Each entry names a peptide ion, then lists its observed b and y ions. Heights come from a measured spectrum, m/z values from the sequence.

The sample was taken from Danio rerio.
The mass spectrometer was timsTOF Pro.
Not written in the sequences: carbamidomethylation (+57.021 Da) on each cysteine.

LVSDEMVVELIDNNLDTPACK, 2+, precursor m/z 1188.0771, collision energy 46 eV
(307.143, 77) = y(2)
(475.233, 67) = y(4)
(544.261, 33) = b(5)
(576.281, 20) = y(5)
(675.302, 48) = b(6)
(691.308, 38) = y(6)
(774.370, 16) = b(7)
(804.392, 30) = y(7)
(873.439, 15) = b(8)
(918.435, 80) = y(8)
(1002.481, 33) = b(9)
(1032.478, 54) = y(9)
(1115.565, 100) = b(10)
(1147.505, 16) = y(10)
(1373.673, 18) = y(12)

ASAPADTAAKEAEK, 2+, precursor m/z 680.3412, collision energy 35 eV
(276.155, 67) = y(2)
(327.166, 50) = b(4)
(347.193, 28) = y(3)
(398.203, 18) = b(5)
(476.235, 57) = y(4)
(513.230, 9) = b(6)
(604.330, 73) = y(5)
(614.278, 46) = b(7)
(675.367, 33) = y(6)
(685.315, 18) = b(8)
(746.404, 100) = y(7)
(756.352, 56) = b(9)
(847.452, 28) = y(8)
(884.447, 39) = b(10)
(962.479, 69) = y(9)
(1013.490, 44) = b(11)
(1033.516, 33) = y(10)
(1084.527, 18) = b(12)
(1130.569, 38) = y(11)
(1201.606, 16) = y(12)
(1213.570, 38) = b(13)

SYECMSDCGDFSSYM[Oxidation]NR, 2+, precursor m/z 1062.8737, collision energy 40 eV
(251.103, 11) = b(2)
(289.162, 40) = y(2)
(380.145, 40) = b(3)
(436.197, 63) = y(3)
(540.176, 43) = b(4)
(599.261, 12) = y(4)
(671.216, 28) = b(5)
(686.293, 100) = y(5)
(758.248, 39) = b(6)
(773.325, 43) = y(6)
(873.275, 34) = b(7)
(920.393, 25) = y(7)
(1090.327, 10) = b(9)
(1092.442, 12) = y(9)
(1205.354, 67) = b(10)
(1252.472, 10) = y(10)
(1367.499, 42) = y(11)
(1454.531, 25) = y(12)

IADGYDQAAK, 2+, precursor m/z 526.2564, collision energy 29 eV
(289.187, 46) = y(3)
(300.155, 36) = b(3)
(417.246, 15) = y(4)
(532.273, 69) = y(5)
(695.336, 38) = y(6)
(752.357, 40) = y(7)
(763.326, 46) = b(7)
(867.384, 100) = y(8)
(938.421, 61) = y(9)

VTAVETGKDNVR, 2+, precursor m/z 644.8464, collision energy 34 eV
(272.160, 46) = b(3)
(274.187, 11) = y(2)
(371.229, 40) = b(4)
(388.230, 34) = y(3)
(500.271, 41) = b(5)
(503.257, 56) = y(4)
(601.319, 61) = b(6)
(631.352, 28) = y(5)
(688.374, 100) = y(6)
(786.436, 11) = b(8)
(789.421, 62) = y(7)
(901.463, 12) = b(9)
(918.464, 94) = y(8)
(1017.532, 56) = y(9)
(1088.569, 55) = y(10)
(1114.574, 66) = b(11)
(1189.617, 10) = y(11)

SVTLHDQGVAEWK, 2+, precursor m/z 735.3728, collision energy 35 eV
(288.155, 89) = b(3)
(333.192, 25) = y(2)
(462.235, 71) = y(3)
(533.272, 46) = y(4)
(538.298, 51) = b(5)
(653.325, 100) = b(6)
(781.384, 11) = b(7)
(838.405, 12) = b(8)
(932.447, 11) = y(8)
(937.474, 47) = b(9)
(1069.506, 51) = y(9)
(1137.553, 25) = b(11)

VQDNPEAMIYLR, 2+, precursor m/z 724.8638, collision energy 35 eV
(343.161, 47) = b(3)
(451.266, 18) = y(3)
(457.204, 65) = b(4)
(564.350, 82) = y(4)
(695.391, 100) = y(5)
(766.428, 16) = y(6)
(895.471, 74) = y(7)
(992.523, 86) = y(8)
(1106.566, 19) = y(9)
(1221.593, 25) = y(10)

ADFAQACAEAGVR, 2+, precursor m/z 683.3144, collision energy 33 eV
(331.209, 26) = y(3)
(334.140, 33) = b(3)
(402.246, 33) = y(4)
(405.177, 60) = b(4)
(531.289, 25) = y(5)
(533.235, 43) = b(5)
(602.326, 35) = y(6)
(604.273, 20) = b(6)
(762.356, 61) = y(7)
(764.303, 28) = b(7)
(833.393, 100) = y(8)
(835.340, 11) = b(8)
(961.452, 32) = y(9)
(964.383, 6) = b(9)
(1032.489, 18) = y(10)
(1035.420, 21) = b(10)

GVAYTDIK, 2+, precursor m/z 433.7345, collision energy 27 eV
(260.197, 19) = y(2)
(375.224, 18) = y(3)
(476.271, 100) = y(4)
(607.272, 18) = b(6)
(639.335, 54) = y(5)
(710.372, 65) = y(6)

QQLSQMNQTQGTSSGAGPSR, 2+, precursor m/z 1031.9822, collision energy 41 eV
(257.124, 49) = b(2)
(359.204, 40) = y(3)
(370.208, 16) = b(3)
(416.225, 100) = y(4)
(457.241, 63) = b(4)
(487.262, 39) = y(5)
(544.284, 49) = y(6)
(585.299, 16) = b(5)
(631.316, 35) = y(7)
(716.340, 49) = b(6)
(718.348, 100) = y(8)
(819.396, 32) = y(9)
(830.383, 54) = b(7)
(876.417, 51) = y(10)
(1004.476, 42) = y(11)
(1105.523, 19) = y(12)
(1187.547, 18) = b(10)
(1244.569, 23) = b(11)

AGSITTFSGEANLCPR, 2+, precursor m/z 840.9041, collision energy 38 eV
(272.172, 62) = y(2)
(329.182, 71) = b(4)
(430.230, 30) = b(5)
(432.202, 70) = y(3)
(531.277, 35) = b(6)
(545.286, 57) = y(4)
(659.329, 68) = y(5)
(678.346, 100) = b(7)
(730.366, 32) = y(6)
(822.399, 35) = b(9)
(859.409, 72) = y(7)
(916.431, 32) = y(8)
(1003.463, 13) = y(9)
(1022.479, 43) = b(11)
(1150.531, 16) = y(10)
(1251.579, 16) = y(11)

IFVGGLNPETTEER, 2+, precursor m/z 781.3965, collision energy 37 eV
(261.160, 52) = b(2)
(304.162, 36) = y(2)
(360.228, 85) = b(3)
(417.250, 41) = b(4)
(433.204, 35) = y(3)
(474.271, 15) = b(5)
(534.252, 43) = y(4)
(587.355, 8) = b(6)
(635.299, 53) = y(5)
(701.398, 23) = b(7)
(764.342, 30) = y(6)
(798.451, 35) = b(8)
(861.395, 15) = y(7)
(927.493, 8) = b(9)
(975.438, 45) = y(8)
(1028.541, 45) = b(10)
(1088.522, 19) = y(9)
(1145.543, 36) = y(10)
(1202.565, 100) = y(11)
(1258.631, 22) = b(12)
(1301.633, 36) = y(12)

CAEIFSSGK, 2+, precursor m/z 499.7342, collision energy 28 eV
(204.134, 35) = y(2)
(291.166, 47) = y(3)
(361.118, 18) = b(3)
(378.198, 68) = y(4)
(525.267, 73) = y(5)
(638.351, 100) = y(6)
(767.393, 82) = y(7)
(838.430, 90) = y(8)

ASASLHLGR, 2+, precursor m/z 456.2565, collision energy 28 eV
(230.114, 5) = b(3)
(232.140, 4) = y(2)
(317.146, 9) = b(4)
(345.224, 61) = y(3)
(430.230, 1) = b(5)
(482.283, 100) = y(4)
(567.289, 11) = b(6)
(595.367, 34) = y(5)
(680.373, 3) = b(7)
(682.399, 38) = y(6)
(737.394, 1) = b(8)
(753.437, 38) = y(7)
(840.469, 8) = y(8)